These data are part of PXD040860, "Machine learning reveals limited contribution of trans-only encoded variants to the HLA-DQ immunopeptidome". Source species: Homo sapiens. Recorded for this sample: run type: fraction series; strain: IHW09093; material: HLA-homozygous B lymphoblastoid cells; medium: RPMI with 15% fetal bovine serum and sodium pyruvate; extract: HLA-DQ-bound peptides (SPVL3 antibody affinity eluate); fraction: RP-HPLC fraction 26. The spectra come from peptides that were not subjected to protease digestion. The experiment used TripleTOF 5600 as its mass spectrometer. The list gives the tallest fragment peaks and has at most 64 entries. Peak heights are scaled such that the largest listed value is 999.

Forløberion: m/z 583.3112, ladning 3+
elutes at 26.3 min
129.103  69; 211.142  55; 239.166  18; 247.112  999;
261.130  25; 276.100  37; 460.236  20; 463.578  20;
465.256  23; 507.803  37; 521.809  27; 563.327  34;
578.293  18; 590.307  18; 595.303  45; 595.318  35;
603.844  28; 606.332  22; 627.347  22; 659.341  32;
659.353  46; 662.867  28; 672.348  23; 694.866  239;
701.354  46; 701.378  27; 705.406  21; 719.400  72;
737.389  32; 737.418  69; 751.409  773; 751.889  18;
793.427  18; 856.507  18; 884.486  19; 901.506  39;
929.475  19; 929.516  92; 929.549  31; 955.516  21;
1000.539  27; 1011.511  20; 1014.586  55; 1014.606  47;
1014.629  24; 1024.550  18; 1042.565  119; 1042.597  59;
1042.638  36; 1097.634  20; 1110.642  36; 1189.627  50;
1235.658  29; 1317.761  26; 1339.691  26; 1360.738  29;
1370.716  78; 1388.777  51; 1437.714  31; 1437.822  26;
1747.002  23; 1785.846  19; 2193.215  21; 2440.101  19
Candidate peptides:
  KMRMATPLLM[Oxidation]QALPM 0.90
Modifications: oxidation on M10; Elemental formula: C75H134N20O19S4; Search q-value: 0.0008; Residues the ladder does not order: K1-L8, P14-M15
Identified fragments:
| m/z | ion |
|---|---|
| 247.112 | y2 +PM |
| 929.516 | b8 |
| 465.256 | b8²⁺ |
| 1042.597 | b9 +L |
| 521.809 | b9²⁺ |
| 1189.627 | b10 +M[Oxidation] |
| 595.318 | b10²⁺ |
| 659.341 | b11²⁺ +Q |
| 694.866 | b12²⁺ +A |
| 751.409 | b13²⁺ +L |
| 701.354 | b6-H2O |
| 1370.716 | b12-H2O |
| 261.130 | LM[Oxidation] internal |
| 276.100 | M[Oxidation]Q internal |
| 460.236 | RMAT internal |